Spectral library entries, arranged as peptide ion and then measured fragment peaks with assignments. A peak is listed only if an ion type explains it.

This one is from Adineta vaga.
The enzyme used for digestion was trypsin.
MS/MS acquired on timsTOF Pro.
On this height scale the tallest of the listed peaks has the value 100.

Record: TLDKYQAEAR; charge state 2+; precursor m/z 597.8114
244.130/6 internal-DK
246.155/4 y2
330.166/3 b3
375.199/3 y3
433.232/5 y7^2
446.235/14 y4
556.277/3 y5-H2O
557.271/4 y5-NH3
574.296/34 y5
588.807/4 prec-H2O^2
589.304/9 prec-NH3^2
593.333/4 a5
603.315/6 b5-H2O
621.324/9 b5
720.332/3 y6-NH3
737.360/74 y6
749.390/2 b6
848.422/2 y7-NH3
865.454/23 y7
963.459/5 y8-NH3
980.483/55 y8
1075.549/2 y9-H2O
1093.560/9 y9
1194.615/100 prec
Match probability: 99%

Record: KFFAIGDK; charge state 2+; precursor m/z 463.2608
259.143/3 b2-NH3
262.139/7 y2
267.150/8 internal-FF-CO
276.170/3 b2
286.140/3 internal-IGD
295.144/10 internal-FF
319.162/37 y3
357.179/6 internal-AIGD
366.183/24 internal-FFA
406.213/3 b3-NH3
423.239/2 b3
432.247/36 y4
466.283/2 a4
477.253/7 b4-NH3
494.277/9 b4
503.283/43 y5
579.365/8 a5
590.337/3 b5-NH3
607.362/6 b5
632.344/5 y6-H2O
650.352/98 y6
664.382/4 b6
762.384/7 b7-NH3
779.410/13 b7
797.419/100 y7
925.518/32 prec
Match probability: 99%

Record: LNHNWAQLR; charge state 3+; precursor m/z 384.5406
252.111/18 internal-NH
271.176/14 y2-NH3
288.203/31 y2
347.188/11 b3-H2O
348.168/13 b3-NH3
365.193/21 b3
398.251/13 y3-H2O
399.237/20 y3-NH3
416.263/100 y3
470.271/10 y4-NH3
479.237/33 b4
487.301/93 y4
511.258/12 y8-NH3^2
637.323/30 a5
665.316/21 b5
673.376/55 y5
770.396/20 y6-NH3
787.423/84 y6
924.480/15 y7
Match probability: 99%

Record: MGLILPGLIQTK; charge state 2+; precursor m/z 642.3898
284.196/3 internal-GLI
302.154/14 b3
358.213/4 y3-H2O
359.191/2 y3-NH3
370.215/3 y7-NH3^2
376.223/3 y3
381.252/1 internal-ILPG
387.244/9 a4
397.279/4 internal-GLIL
415.238/12 b4
483.299/3 y9-NH3^2
489.305/2 y4
500.328/4 a5
509.306/6 internal-PGLIQ
528.321/5 b5
610.357/3 internal-PGLIQT
625.379/2 b6
659.412/7 y6
738.447/6 y7-H2O
756.462/100 y7
851.546/3 y8-H2O
869.545/32 y8
982.628/12 y9
1152.737/1 y11
1153.743/2 y11 M+1
Match probability: 99%